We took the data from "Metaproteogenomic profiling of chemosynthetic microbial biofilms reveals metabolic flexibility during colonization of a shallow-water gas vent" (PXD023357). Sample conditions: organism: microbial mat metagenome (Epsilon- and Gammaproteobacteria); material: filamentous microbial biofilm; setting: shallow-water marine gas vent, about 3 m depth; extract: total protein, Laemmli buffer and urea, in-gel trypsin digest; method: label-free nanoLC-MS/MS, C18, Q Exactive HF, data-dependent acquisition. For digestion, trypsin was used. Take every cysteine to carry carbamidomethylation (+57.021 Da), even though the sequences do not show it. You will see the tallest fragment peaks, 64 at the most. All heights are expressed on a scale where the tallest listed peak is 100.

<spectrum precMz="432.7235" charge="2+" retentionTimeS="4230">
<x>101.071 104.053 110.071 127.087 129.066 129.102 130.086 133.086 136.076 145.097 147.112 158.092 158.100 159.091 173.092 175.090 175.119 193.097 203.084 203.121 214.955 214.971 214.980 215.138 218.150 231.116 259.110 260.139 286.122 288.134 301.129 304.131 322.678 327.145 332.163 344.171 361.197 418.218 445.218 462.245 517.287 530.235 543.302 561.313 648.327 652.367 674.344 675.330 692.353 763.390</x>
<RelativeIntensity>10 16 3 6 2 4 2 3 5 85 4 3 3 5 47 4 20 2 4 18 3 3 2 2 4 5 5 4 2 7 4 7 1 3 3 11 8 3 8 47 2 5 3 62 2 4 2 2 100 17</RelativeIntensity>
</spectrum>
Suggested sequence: TAMVTWR (99%)
Elemental formula: C38H61N11O10S
Intensity explained: 85%
Cleavages seen: 6 of 6
Fragment ions: {"y1 +R": 175.119, "y2 +W": 361.197, "y3 +T": 462.245, "y4 +V": 561.313, "y5 +M": 692.353, "y6 +A": 763.390, "b2 +TA": 173.092, "b3 +M": 304.131, "y1-NH3": 158.092, "y2-NH3": 344.171, "y3-NH3": 445.218, "y4-H2O": 543.302, "y5-H2O": 674.344, "y5-NH3": 675.330, "b3-H2O": 286.122, "a2": 145.097, "int(AM-CO)": 175.090, "int(AM)": 203.084, "int(MV-CO)": 203.121, "int(MV)": 231.116, "int(TW-CO)": 260.139, "int(TW)": 288.134, "int(MVT)": 332.163, "immonium M": 104.053, "immonium W": 159.091}